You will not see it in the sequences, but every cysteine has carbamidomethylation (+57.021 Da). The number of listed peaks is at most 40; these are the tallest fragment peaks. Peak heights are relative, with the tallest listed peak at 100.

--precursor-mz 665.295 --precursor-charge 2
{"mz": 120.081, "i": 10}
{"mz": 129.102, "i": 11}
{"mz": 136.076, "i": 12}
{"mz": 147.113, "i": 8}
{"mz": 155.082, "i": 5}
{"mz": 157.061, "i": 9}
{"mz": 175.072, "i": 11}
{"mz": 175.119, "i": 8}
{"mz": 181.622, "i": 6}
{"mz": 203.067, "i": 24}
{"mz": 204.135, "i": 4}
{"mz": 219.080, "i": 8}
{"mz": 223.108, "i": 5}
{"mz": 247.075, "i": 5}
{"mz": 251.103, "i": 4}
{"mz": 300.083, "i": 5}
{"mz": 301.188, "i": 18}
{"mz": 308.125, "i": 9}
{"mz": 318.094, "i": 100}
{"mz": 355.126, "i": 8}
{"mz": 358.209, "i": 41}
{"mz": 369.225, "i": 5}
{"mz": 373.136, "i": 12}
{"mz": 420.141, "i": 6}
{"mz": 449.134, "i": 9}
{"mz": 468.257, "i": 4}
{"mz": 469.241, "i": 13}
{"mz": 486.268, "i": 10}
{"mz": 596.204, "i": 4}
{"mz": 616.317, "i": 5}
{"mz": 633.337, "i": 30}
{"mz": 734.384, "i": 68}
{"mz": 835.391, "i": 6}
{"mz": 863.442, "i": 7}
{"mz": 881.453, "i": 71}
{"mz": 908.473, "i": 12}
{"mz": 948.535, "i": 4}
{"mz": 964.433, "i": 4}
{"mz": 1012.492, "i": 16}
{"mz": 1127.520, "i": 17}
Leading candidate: SDDMFTFQGPGK
Match confidence: confident
Calculated monoisotopic mass: 1328.5707 Da
Measured neutral mass: 1328.575 Da
Order not shown by the fragments: S1-D2
Peak labels: 120.08: Imm-F, 129.10: y1-H2O, 147.11: y1, 155.08: internal GP, 175.07: a2, 203.07: b2, 204.14: y2, 219.08: internal DM-CO, 247.08: internal DM, 300.08: b3-H2O, 301.19: y3, 318.09: b3, 358.21: y4, 449.13: b4, 469.24: y5-NH3, 486.27: y5, 596.20: b5, 633.34: y6, 734.38: y7, 863.44: y8-H2O, 881.45: y8, 1012.49: y9, 1127.52: y10

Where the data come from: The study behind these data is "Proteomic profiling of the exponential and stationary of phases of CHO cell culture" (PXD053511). This sample is of Cricetulus griseus origin. Cells treated briefly with cycloheximide, pelleted, RIPA lysis with sonication, semi-automated SP3 tryptic digestion; nano-LC C18 (50 cm PepMap) 140 min gradient, Orbitrap Eclipse positive-mode DDA with HCD, Orbitrap MS2. The sample: strain: CHO-K1GS (non-antibody producing); material: cell pellet; medium: CD FortiCHO with 4 mM L-glutamine; treatment: cycloheximide before harvest; dose: 100 µg/ml for 5 min; time: 96 h (exponential phase). The enzyme used for digestion was trypsin. The peptide ions were fragmented by HCD; the mass spectrometer was Orbitrap Eclipse.